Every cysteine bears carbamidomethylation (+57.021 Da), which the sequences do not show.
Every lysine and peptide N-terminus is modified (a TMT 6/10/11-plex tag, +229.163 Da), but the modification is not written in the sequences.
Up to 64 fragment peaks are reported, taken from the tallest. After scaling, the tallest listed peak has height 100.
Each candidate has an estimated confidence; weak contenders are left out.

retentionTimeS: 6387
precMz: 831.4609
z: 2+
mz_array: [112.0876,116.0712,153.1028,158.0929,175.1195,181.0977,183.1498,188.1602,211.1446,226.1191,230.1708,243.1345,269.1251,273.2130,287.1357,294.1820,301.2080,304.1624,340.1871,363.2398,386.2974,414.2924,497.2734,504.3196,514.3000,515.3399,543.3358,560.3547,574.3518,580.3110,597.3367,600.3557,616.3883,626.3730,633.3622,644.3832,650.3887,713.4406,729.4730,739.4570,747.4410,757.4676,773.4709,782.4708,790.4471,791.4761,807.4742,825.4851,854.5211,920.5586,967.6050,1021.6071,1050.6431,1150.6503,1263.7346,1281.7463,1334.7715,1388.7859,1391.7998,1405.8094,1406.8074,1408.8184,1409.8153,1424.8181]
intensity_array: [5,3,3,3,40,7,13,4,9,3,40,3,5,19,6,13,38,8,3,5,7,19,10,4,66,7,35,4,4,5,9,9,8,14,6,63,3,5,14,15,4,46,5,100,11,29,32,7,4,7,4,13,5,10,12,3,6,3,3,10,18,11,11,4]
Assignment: ALETIPIT[+79.9663]PIER (confidence 99%)
PTMs: phosphorylation on T8; Formula: C69[13C]4H126N16[15N]O24P; Monoisotopic mass: 1660.9004 Da; Precursor mass error: +4.1 ppm; Share of listed intensity explained: 77%; Cleavages seen: 10 of 11; Organism: Mus musculus
Identified fragments:
112.0876,Imm-R-NH3
158.0929,y1-NH3
175.1195,y1
183.1498,internal-IP-CO
211.1446,internal-IP
230.1708,intact tag
243.1345,internal-LE
273.2130,a1
287.1357,y2-NH3
301.2080,b1
304.1624,y2
340.1871,internal-PIE
386.2974,a2
414.2924,b2
497.2734,y4-NH3
514.3000,y4
515.3399,a3
543.3358,b3
597.3367,y5-H3PO4
616.3883,a4
626.3730,b4-H2O
644.3832,b4
729.4730,a5
739.4570,b5-H2O
757.4676,b5
782.4708,parent-H3PO4++
807.4742,y7-H3PO4
854.5211,b6
920.5586,y8-H3PO4
967.6050,b7
1021.6071,y9-H3PO4
1050.6431,b8-H3PO4
1150.6503,y10-H3PO4
1263.7346,y11-H3PO4

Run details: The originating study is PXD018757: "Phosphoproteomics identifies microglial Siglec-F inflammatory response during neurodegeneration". Sampled organism(s): Mus musculus. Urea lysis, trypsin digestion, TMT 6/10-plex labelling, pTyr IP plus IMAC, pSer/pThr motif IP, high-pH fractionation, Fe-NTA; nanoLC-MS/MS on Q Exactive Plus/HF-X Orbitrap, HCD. Conditions of this sample: method: TMT labelled, phosphopeptide enrichment, LC-MS/MS. Proteins were proteolysed with trypsin. The spectra were recorded with HCD fragmentation.